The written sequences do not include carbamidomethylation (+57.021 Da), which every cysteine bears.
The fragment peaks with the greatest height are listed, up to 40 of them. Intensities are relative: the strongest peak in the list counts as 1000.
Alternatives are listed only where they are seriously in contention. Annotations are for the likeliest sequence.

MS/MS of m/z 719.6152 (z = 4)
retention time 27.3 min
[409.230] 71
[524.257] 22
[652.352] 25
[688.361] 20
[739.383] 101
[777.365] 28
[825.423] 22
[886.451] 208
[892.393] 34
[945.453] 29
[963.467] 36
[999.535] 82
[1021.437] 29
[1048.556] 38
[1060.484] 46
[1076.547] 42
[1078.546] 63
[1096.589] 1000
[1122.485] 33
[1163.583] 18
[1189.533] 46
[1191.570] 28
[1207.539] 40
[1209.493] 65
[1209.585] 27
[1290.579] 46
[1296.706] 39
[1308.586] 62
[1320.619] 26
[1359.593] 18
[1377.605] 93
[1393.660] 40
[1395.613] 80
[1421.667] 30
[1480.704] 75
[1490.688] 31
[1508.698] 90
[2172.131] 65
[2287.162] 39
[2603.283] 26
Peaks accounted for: 409.230: y3 +HPR, 524.257: y4 +D, 652.352: y5 +K, 739.383: y6 +S, 886.451: y7 +F, 999.535: y8 +L, 1096.589: y9 +P, 1296.706: y11 +SI, 2172.131: y18, 2287.162: y19 +N(+0.98), 688.361: internal PLFSKD
Top hit: ASISTEN(+0.98)FRPNFDVSIPLFSKDHPR - 0.65; else ASISTENFRPN(+0.98)FDVSIPLFSKDHPR - 0.20
Positional isomers that this scan does not fully resolve.
Measured neutral mass: 2874.432 Da

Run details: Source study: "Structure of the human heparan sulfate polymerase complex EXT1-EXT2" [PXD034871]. The origin of the sample is Homo sapiens. Conditions of this sample: strain: FreeStyle 293-F; material: purified recombinant protein complex (EXT1-EXT2); genotype: co-expression of N-terminally truncated EXT1 and EXT2 (His-tagged, secreted); extract: in-gel trypsin digest. Digestion: trypsin. What were the spectra measured on? Q Exactive.